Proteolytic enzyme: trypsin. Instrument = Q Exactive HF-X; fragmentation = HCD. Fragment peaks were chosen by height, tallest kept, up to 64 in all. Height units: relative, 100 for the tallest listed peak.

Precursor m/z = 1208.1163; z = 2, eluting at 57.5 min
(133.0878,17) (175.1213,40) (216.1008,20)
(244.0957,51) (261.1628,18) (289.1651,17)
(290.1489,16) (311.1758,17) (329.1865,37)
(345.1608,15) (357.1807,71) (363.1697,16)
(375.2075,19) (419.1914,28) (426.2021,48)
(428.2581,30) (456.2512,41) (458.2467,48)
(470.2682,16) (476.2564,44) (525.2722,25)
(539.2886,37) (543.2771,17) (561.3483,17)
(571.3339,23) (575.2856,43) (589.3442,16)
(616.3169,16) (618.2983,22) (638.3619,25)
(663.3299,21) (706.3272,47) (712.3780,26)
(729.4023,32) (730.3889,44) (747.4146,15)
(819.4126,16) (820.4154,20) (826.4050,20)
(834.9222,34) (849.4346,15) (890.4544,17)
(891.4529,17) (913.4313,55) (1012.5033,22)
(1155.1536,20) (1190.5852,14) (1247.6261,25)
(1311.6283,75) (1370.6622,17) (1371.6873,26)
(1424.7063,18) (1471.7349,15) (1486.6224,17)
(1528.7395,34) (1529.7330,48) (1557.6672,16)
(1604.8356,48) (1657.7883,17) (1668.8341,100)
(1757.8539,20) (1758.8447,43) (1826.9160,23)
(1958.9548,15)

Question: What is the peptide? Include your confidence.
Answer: IFNTLGTPFIGNQVSYNM[Oxidation]LNR
Confidence in the match: very likely

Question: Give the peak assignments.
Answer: y14 1668.8341; y11 1311.6283; y7 913.4313; y14-CH4SO 1604.8356; b4-H2O 458.2467; b7-NH3 730.3889; b4 476.2564; y1 175.1213; internal NTL 329.1865; y14^2+ 834.9222; b7-H2O 729.4023; y11-CH4SO 1247.6261; y16 1826.9160; b5-H2O 571.3339; y8 1012.5033; y5 663.3299; y14-NH3^2+ 826.4050; b3 375.2075; y12 1424.7063; b2 261.1628; a5 561.3483; y2 289.1651; internal NTL-H2O 311.1758; b5 589.3442; internal FNT 363.1697; y7-CH4SO 849.4346; b7 747.4146; internal FNT-H2O 345.1608

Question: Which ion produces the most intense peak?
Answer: The signal at m/z 1668.8341 is annotated y14: the last 14 residues (PFIGNQVSYNMLNR), charge 1+.

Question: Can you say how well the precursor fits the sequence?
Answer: The deviation from the calculated m/z of 1208.1099 is +5.3 ppm.

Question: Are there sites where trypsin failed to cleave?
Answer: No site was missed.